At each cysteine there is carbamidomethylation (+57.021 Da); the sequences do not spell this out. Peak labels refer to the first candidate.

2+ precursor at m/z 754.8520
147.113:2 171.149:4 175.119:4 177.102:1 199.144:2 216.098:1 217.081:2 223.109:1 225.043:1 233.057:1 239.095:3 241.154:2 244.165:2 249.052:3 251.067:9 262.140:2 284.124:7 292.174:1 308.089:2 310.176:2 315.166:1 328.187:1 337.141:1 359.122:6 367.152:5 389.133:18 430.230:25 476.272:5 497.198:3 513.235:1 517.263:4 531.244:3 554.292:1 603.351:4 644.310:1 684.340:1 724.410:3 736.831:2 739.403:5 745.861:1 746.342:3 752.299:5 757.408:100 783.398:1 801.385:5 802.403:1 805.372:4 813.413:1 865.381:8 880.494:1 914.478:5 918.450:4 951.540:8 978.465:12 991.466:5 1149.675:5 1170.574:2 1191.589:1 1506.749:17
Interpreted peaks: 175.119 -> y1 +R, 752.299 -> y6, 865.381 -> y7 +L, 978.465 -> y8 +I, 217.081 -> b2 +SE, 531.244 -> b5 +TNV, 757.408 -> b7 +IL, 991.466 -> b9 +SM[+15.9949], 801.385 -> y7-CH4SO, 513.235 -> b5-H2O, 739.403 -> b7-H2O, 746.342 -> precursor-NH3(2+), 216.098 -> TN internal, 315.166 -> TNV internal
Assignment: SETNVILSM[+15.9949]DNNR, almost certain, 99%
Modifications: oxidation on M9 | Elemental formula: C59H101N19O25S | Calculated mass: 1507.6937 Da | Precursor mass error: -2.8 ppm | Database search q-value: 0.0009 | Source protein: Keratin, type II cytoskeletal 1 (KRT1, P04264) | Residues: 331-343 | Species: Homo sapiens | Observed mass: 1507.689 Da

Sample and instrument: Derived from Homo sapiens. The proteins were cleaved with trypsin. The mass spectrometer used for acquisition was Q Exactive.